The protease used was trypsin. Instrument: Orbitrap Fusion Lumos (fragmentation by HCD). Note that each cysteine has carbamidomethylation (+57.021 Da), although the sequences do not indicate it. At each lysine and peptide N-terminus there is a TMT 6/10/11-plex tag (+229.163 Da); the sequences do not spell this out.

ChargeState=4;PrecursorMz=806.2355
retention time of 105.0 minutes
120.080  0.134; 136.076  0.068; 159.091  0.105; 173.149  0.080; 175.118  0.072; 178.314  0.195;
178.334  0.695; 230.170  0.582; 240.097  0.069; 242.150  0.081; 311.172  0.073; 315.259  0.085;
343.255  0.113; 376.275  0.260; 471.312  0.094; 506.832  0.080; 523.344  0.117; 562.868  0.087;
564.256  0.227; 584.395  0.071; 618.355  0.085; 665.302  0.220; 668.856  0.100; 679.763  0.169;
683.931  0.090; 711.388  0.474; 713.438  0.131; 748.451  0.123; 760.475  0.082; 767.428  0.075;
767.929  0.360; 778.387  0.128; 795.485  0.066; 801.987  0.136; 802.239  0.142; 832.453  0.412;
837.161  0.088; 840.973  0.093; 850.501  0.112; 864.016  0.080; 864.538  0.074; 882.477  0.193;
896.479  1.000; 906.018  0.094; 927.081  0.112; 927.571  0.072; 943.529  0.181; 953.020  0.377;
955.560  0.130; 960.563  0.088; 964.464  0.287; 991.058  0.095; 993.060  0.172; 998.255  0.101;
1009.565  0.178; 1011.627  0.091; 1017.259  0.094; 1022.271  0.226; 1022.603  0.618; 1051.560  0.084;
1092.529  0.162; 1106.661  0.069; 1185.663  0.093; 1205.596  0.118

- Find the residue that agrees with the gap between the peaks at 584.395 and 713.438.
  Between the peaks lies a gap of 129.043, matching glutamate (E), for which the residue mass is 129.043.

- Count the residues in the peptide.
  Peptide length = 19 residues.

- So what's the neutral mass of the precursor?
  From (m/z − 1.00728) × 4 we get 3220.913 Da.

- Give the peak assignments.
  {"376.275": "y1 +K", "562.868": "y5++", "683.931": "y7++ +EL", "748.451": "y8++ +E", "927.081": "y9++ +K", "679.763": "y11+++ +AL", "760.475": "y13+++ +IE", "837.161": "y15+++ +TE", "960.563": "y18+++ +QLE", "343.255": "b1 +L", "471.312": "b2 +Q", "584.395": "b3 +L", "713.438": "b4 +E", "943.529": "b6 +TE", "1185.663": "b8 +IE", "864.016": "b11++ +ALK", "993.060": "b13++ +EE", "315.259": "a1", "801.987": "parent-NH3++++", "120.080": "imm(F)", "230.170": "tag ion", "802.239": "parent-NH3++++ iso1"}

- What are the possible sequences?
  LQLETEIEALKEELLFMKK
Certainty: 0.99

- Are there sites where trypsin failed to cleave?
  Uncut after K11 and K18; total 2.

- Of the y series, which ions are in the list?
  y1, y5, y7, y8, y9, y11, y13, y15 and y18.